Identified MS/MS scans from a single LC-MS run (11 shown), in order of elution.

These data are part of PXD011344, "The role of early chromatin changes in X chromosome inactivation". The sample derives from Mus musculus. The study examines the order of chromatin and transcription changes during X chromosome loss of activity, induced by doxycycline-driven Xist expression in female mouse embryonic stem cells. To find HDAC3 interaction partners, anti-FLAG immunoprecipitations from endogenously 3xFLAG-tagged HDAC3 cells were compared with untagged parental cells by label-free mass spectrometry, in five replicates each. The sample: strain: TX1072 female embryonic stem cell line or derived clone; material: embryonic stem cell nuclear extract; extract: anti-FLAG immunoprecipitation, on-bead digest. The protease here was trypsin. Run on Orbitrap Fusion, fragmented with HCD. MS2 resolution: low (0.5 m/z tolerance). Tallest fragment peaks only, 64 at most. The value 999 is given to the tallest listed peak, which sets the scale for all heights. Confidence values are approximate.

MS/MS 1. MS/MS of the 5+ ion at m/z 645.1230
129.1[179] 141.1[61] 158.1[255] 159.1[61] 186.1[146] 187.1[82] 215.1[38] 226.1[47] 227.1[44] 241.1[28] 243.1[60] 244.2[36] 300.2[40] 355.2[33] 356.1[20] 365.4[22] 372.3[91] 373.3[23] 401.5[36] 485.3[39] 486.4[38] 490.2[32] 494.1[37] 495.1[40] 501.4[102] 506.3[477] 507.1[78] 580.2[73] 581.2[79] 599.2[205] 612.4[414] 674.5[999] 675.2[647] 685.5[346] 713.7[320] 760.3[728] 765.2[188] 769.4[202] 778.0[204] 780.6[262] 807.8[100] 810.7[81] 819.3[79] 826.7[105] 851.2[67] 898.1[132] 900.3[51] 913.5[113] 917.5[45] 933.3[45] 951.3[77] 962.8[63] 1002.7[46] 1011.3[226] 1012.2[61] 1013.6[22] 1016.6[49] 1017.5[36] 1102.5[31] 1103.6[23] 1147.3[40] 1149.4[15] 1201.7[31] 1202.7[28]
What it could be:
* NAGEIGEMKDGVPEGTQLQAHRNPTYRPR (confidence 0.99)
Assigned peaks: a(2) or y(1)-NH3 = 158.1, b(2) = 186.1, a(3) = 215.1, b(3)-NH3 = 226.1, b(3) = 243.1, b(4)-NH3 = 355.2, b(4) = 372.3, b(4) iso1 = 373.3, b(5) = 485.3, y(15)^3 or y(9)^2 = 599.2, y(17)^3 = 674.5, y(20)^3 = 765.2, y(21)^3 = 807.8, y(15)^2 = 898.1, y(24)^3 or b(9)-NH3 = 913.5, y(16)^2 = 962.8, y(17)^2 = 1011.3, b(20)^2 = 1013.6, b(11) = 1102.5, b(11) iso1 = 1103.6

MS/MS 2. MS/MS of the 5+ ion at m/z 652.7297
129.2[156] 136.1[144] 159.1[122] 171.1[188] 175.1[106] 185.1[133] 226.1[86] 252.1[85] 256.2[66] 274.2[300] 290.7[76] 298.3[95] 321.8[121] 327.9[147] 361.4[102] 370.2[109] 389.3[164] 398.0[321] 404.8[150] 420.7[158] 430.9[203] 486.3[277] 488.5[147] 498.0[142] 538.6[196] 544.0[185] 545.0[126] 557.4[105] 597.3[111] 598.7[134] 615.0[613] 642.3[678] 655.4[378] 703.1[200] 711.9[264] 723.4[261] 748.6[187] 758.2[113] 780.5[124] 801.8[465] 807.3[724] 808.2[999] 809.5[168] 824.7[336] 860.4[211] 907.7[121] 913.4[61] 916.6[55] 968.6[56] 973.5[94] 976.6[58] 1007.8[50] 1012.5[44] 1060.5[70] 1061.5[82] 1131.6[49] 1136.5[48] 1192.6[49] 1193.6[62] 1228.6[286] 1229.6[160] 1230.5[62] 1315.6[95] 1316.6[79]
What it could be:
* QGRDANPTPTRDLPQPSLSPASLHSQGFER (confidence 0.99)
Assigned peaks: y(1) = 175.1, y(3)^2 = 226.1, b(6)^2 = 321.8, b(7)^2 = 370.2, b(8)^2 = 420.7, y(7)^2 = 430.9, y(15)^3 = 538.6, y(11)^2 = 615.0, b(6) = 642.3, b(12)^2 = 655.4, b(13)^2 = 711.9, y(6) = 723.4, y(15)^2 = 807.3, b(15)^2 = 824.7, y(7) = 860.4, b(17)-H2O^2 = 907.7, b(17)^2 = 916.6, y(8) = 973.5, b(19)-H2O^2 = 1007.8, y(9) = 1060.5, y(10) = 1131.6, y(11) = 1228.6, y(11) iso1 = 1229.6, y(12) = 1315.6, y(12) iso1 = 1316.6

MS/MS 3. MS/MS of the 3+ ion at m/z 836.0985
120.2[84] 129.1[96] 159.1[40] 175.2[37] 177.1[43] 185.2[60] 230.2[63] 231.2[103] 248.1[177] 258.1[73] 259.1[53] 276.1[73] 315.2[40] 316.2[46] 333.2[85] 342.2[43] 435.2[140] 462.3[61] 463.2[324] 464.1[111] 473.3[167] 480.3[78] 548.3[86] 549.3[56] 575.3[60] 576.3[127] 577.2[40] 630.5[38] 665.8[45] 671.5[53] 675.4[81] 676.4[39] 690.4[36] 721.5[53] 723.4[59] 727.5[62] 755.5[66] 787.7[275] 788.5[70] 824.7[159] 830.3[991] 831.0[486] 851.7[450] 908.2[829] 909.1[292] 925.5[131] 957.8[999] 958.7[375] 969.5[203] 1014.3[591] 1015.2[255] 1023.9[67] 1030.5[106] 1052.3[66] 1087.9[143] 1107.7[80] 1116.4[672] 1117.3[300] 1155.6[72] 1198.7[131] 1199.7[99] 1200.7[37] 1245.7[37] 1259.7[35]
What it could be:
* QFGFIVLTTSAGIMDHEEARRK (confidence 0.90)
Assigned peaks: F immonium = 120.2, y(1)-H2O = 129.1, y(3)^2 = 230.2, a(2) = 248.1, b(2)-H2O = 258.1, b(2) = 276.1, b(3)-H2O = 315.2, b(3)-NH3 = 316.2, b(3) = 333.2, b(4)-H2O = 462.3, y(7)^2 or b(4)-NH3 = 463.2, b(4) = 480.3, b(5)-H2O = 575.3, b(5)-NH3 = 576.3, b(5)-NH3 iso1 = 577.2, y(11)^2 = 671.5, b(6)-NH3 = 675.4, b(6)-NH3 iso1 = 676.4, prec-H2O^3 = 830.3, y(15)^2 = 851.7, y(16)^2 = 908.2, y(7) = 925.5, y(17)^2 = 957.8, y(18)^2 = 1014.3, y(19)^2 = 1087.9, y(20)^2 = 1116.4

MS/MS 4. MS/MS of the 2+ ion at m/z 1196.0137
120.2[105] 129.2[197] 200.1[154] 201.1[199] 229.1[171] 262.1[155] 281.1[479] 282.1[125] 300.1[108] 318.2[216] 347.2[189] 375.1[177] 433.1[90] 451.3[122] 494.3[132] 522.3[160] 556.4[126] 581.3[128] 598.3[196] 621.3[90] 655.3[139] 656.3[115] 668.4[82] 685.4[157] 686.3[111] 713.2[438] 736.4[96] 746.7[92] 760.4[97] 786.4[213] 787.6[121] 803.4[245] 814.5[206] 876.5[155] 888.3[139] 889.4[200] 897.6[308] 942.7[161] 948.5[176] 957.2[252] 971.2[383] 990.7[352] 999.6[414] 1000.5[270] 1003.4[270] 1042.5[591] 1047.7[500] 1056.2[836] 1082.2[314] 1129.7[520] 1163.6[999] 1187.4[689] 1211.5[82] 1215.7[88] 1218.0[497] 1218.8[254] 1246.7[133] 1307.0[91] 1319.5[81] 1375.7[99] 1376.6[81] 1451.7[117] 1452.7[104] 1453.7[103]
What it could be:
* VEAKKEESEESEDDMGFGLFD (confidence 0.99)
Assigned peaks: F immonium = 120.2, a(2) = 201.1, b(2) = 229.1, y(2) = 281.1, b(3) = 300.1, y(4) = 451.3, b(5) = 556.4, y(5) = 598.3, y(6) = 655.3, b(6)-NH3 = 668.4, b(6) = 685.4, y(7) = 786.4, y(7) iso1 = 787.6, b(14)^2 = 803.4, b(7) = 814.5, b(16)^2 = 897.6, b(17)^2 = 971.2, b(18)^2 = 999.6, b(19)^2 = 1056.2, y(19)^2 = 1082.2, b(20)^2 = 1129.7, prec-H2O^2 = 1187.4, b(11) = 1246.7, b(12) = 1375.7, b(12) iso1 = 1376.6

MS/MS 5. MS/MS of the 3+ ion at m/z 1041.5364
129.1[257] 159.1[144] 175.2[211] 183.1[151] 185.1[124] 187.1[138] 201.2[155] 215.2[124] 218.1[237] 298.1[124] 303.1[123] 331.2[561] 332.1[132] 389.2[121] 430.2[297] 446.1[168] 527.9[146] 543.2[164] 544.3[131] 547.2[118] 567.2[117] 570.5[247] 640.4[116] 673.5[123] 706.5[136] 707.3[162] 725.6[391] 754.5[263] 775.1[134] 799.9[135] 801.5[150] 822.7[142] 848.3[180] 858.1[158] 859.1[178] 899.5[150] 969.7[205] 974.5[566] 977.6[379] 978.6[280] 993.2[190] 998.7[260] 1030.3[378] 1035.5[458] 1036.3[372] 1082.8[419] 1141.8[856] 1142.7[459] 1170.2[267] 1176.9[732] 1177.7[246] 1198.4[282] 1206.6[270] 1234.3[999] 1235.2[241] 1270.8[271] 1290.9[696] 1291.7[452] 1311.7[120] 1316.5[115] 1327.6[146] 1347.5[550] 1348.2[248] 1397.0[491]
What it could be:
* NCIVLIDSTPYRQWYESHYALPLGRK (confidence 0.99)
Assigned peaks: y(1)-H2O = 129.1, W immonium = 159.1, b(2)-NH3 = 201.2, b(2) = 218.1, y(2) or a(3) = 303.1, b(3) = 331.2, b(4) = 430.2, y(9)^2 = 527.9, b(5) = 543.2, y(5) = 570.5, y(7) = 754.5, y(13)-H2O^2 = 801.5, y(8)-H2O = 899.5, y(17)^2 = 1082.8, y(10) = 1141.8, y(10) iso1 = 1142.7, y(19)^2 = 1176.9, y(20)^2 = 1234.3, y(11) = 1270.8, y(21)^2 = 1290.9, y(22)^2 = 1347.5, y(23)^2 = 1397.0

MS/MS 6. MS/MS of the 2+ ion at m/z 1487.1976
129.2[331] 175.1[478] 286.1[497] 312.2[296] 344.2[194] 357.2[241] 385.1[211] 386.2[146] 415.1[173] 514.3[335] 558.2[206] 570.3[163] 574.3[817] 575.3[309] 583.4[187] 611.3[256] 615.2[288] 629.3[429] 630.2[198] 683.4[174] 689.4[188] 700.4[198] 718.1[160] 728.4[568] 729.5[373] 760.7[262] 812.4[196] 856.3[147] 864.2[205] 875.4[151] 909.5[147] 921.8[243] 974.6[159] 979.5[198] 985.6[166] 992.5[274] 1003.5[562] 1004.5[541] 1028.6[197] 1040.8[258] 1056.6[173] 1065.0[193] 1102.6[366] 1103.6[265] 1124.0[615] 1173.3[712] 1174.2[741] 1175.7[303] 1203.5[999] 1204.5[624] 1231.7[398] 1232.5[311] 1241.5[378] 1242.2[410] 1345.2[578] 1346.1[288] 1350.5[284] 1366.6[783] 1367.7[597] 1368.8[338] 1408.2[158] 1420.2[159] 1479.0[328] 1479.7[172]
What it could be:
* GLDVEDVKFVINYDYPNSSEDYVHR (confidence 0.99)
Assigned peaks: y(1) = 175.1, b(3) = 286.1, y(2) = 312.2, a(4) = 357.2, b(4) = 385.1, b(5) = 514.3, y(4) = 574.3, y(4) iso1 = 575.3, b(6)-H2O = 611.3, b(6) = 629.3, b(6) iso1 = 630.2, y(5) = 689.4, a(7) = 700.4, b(7) = 728.4, b(8) = 856.3, y(8) = 992.5, b(9) = 1003.5, b(10) = 1102.6, b(10) iso1 = 1103.6, y(19)^2 = 1173.3, y(10) = 1203.5, y(10) iso1 = 1204.5, y(11) = 1366.6, y(11) iso1 = 1367.7

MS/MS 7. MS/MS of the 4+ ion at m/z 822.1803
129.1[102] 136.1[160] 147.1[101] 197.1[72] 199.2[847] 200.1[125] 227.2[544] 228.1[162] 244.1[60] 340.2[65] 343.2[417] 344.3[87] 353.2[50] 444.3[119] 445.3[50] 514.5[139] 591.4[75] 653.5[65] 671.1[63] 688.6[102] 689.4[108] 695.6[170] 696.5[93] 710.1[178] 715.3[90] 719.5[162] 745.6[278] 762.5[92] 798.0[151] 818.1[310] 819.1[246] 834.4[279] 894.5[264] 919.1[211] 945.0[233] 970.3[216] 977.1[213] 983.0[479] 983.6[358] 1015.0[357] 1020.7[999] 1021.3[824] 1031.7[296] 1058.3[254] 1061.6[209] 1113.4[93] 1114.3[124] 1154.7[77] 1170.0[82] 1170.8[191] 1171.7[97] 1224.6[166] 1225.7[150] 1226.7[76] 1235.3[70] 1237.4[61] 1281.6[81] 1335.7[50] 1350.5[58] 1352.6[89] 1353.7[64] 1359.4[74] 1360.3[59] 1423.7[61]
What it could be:
* LLLNNDNLLREGAAHAFAQYNLDQFTPVK (confidence 0.99)
Assigned peaks: y(1)-H2O = 129.1, Y immonium = 136.1, y(1) = 147.1, a(2) = 199.2, b(2) = 227.2, b(3) = 340.2, y(3) = 343.2, y(4) = 444.3, y(4) iso1 = 445.3, y(5) = 591.4, y(6) = 719.5, b(14)-H2O^2 = 745.6, y(7) = 834.4, y(25)^3 = 945.0, y(26)^3 = 983.0, y(27)^3 = 1020.7, b(19)^2 = 1031.7, y(28)^3 = 1058.3, y(9) = 1061.6, b(20)^2 = 1113.4, b(21)^2 = 1170.0, y(10) = 1224.6, y(10) iso1 = 1225.7, y(11)-NH3 = 1335.7, y(11) = 1352.6, y(11) iso1 = 1353.7, y(12) = 1423.7

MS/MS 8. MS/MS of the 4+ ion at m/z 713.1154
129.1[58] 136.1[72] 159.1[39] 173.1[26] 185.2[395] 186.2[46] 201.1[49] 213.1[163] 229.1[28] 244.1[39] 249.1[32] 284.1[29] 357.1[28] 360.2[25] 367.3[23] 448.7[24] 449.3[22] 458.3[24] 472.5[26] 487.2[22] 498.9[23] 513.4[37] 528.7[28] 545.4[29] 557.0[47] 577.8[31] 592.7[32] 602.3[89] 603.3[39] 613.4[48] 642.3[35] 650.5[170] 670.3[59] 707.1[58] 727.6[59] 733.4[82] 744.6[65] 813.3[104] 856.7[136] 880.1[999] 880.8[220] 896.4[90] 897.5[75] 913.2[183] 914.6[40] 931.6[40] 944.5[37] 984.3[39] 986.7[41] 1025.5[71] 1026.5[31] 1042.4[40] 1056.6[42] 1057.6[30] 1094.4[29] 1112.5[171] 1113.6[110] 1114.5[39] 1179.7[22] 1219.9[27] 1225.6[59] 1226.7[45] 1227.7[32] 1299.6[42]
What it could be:
* IVAECNAVRQALQDLLSEYMGNAGRK (confidence 0.90)
Assigned peaks: y(1)-H2O = 129.1, Y immonium = 136.1, a(2) = 185.2, b(2) = 213.1, b(3) = 284.1, y(3) = 360.2, y(7)^2 = 367.3, y(5) = 545.4, y(6) = 602.3, y(6) iso1 = 603.3, y(13)^2 = 727.6, y(7) = 733.4, y(22)^3 or b(15)^2 = 813.3, y(24)^3 = 880.1, y(8) = 896.4, b(17)^2 = 913.2, y(9) = 1025.5, y(9) iso1 = 1026.5, a(10) = 1056.6, y(10) = 1112.5, y(10) iso1 = 1113.6, y(11) = 1225.6, y(11) iso1 = 1226.7

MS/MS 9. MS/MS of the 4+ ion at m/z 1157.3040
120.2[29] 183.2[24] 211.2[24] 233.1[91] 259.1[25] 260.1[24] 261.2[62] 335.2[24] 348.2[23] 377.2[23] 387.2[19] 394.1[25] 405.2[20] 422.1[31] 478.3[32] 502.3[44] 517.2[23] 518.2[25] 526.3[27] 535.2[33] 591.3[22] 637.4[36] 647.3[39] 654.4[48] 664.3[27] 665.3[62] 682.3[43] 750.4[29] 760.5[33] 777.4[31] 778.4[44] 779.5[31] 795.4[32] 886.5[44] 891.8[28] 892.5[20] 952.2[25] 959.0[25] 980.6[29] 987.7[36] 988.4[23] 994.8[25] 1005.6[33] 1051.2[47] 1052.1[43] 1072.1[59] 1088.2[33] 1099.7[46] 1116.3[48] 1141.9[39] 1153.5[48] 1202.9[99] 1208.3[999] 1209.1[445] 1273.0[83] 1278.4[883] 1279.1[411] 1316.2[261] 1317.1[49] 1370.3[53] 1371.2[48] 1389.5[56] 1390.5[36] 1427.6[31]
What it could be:
* FLSNGYIPIPGQQDKDNFQETMEAMHIMGFSHEEILSMLK (confidence 0.90)
Assigned peaks: a(2) = 233.1, b(2) = 261.2, b(3) = 348.2, y(4) = 478.3, b(5)-NH3 = 502.3, y(5) = 591.3, b(6)-H2O = 664.3, b(6)-NH3 = 665.3, b(6) = 682.3, b(7)-H2O = 777.4, b(7)-NH3 = 778.4, b(7) = 795.4, y(15)^2 = 886.5, b(8) = 892.5, b(9)-NH3 = 988.4, b(9) = 1005.6, y(9) = 1099.7, y(31)^3 = 1208.3, y(33)^3 = 1278.4

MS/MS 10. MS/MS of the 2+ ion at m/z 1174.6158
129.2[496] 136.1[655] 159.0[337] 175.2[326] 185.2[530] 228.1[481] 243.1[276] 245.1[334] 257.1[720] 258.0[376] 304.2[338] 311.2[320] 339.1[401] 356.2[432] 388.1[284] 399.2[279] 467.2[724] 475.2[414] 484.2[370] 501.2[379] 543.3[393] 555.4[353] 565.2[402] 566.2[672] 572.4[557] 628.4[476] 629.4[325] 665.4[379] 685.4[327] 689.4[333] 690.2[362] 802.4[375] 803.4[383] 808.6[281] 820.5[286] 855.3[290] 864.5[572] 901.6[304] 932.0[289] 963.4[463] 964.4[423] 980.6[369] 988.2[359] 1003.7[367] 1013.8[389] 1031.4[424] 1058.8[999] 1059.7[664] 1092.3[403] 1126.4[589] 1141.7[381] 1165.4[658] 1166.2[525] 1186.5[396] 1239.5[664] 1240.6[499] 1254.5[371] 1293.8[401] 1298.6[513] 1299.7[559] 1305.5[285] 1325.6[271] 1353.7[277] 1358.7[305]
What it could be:
* QQVQVVGLQEYLVTCADDVIK (confidence 0.90)
Assigned peaks: y(1)-H2O = 129.2, Y immonium = 136.1, y(2)-NH3 = 243.1, b(2) = 257.1, b(3)-NH3 = 339.1, b(3) = 356.2, b(4)-NH3 = 467.2, b(4) = 484.2, b(5)-H2O = 565.2, b(5)-NH3 = 566.2, b(6)-NH3 = 665.4, y(8) = 864.5, y(9) = 963.4, b(9) = 980.6, prec-H2O^2 = 1165.4, y(11) = 1239.5, y(11) iso1 = 1240.6

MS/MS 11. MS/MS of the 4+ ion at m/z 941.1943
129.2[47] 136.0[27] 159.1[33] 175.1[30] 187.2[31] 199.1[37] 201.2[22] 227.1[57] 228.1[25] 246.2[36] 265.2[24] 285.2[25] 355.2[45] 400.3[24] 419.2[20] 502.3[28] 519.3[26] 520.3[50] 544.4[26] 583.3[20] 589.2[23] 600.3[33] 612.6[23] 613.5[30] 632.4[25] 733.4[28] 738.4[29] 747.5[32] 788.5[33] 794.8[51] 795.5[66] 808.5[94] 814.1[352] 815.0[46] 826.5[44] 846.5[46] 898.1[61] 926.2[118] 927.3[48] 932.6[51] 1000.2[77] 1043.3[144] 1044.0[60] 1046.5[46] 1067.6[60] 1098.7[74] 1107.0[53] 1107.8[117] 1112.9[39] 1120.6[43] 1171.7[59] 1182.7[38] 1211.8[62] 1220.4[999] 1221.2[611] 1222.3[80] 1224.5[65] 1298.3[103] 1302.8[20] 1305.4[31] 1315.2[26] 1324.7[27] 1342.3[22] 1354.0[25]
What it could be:
* EYGSTSSIDVQGVPEQSFFDILNEFRSEQPEAR (confidence 0.90)
Assigned peaks: Y immonium = 136.0, y(1) = 175.1, y(2) = 246.2, a(2) = 265.2, b(4)-H2O = 419.2, y(5)-NH3 = 583.3, y(5) = 600.3, y(20)^3 = 814.1, y(15)^2 = 926.2, y(17)^2 = 1043.3, y(18)^2 = 1107.0, y(19)^2 = 1171.7, y(20)^2 = 1220.4, b(12) = 1224.5, y(22)^2 = 1298.3